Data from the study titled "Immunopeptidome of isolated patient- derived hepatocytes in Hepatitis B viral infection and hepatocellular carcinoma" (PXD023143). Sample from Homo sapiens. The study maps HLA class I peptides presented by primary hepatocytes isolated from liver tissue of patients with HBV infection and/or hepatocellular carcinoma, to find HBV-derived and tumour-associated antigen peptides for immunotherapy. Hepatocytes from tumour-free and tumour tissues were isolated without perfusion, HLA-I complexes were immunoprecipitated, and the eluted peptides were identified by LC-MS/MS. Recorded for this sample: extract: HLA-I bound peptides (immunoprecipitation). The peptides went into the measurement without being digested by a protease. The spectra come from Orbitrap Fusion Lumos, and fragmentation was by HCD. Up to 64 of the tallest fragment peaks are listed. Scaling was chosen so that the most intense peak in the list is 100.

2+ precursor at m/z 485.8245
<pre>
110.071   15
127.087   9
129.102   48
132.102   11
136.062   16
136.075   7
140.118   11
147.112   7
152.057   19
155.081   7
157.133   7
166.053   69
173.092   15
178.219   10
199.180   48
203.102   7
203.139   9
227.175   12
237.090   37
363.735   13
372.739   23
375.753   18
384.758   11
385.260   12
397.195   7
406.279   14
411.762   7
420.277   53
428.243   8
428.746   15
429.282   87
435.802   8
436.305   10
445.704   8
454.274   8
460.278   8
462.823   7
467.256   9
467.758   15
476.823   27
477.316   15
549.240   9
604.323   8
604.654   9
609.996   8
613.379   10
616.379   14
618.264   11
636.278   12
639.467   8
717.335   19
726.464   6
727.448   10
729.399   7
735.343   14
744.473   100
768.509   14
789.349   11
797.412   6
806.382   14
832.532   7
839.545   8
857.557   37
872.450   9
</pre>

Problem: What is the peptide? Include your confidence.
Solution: LLKRKEAL - 99%

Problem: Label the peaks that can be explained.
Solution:
* 132.102 = y(1)+
* 199.180 = a(2)+
* 203.139 = y(2)+
* 227.175 = b(2)+
* 363.735 = y(6)-H2O++
* 372.739 = y(6)++
* 375.753 = b(6)-H2O++
* 384.758 = b(6)++
* 411.762 = b(7)-NH3++
* 420.277 = b(7)++
* 429.282 = y(7)++
* 460.278 = y(4)+
* 476.823 = prec-H2O++
* 616.379 = y(5)+
* 639.467 = b(5)+
* 726.464 = y(6)-H2O+
* 727.448 = y(6)-NH3+
* 744.473 = y(6)+
* 768.509 = b(6)+
* 839.545 = b(7)+
* 857.557 = y(7)+

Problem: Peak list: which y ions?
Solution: y1, y2, y4, y5, y6 and y7.

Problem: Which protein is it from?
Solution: Actin filament-associated protein 1 (AFAP1, Q8N556), residues 574 to 581.

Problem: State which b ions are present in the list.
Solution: b2, b5, b6 and b7.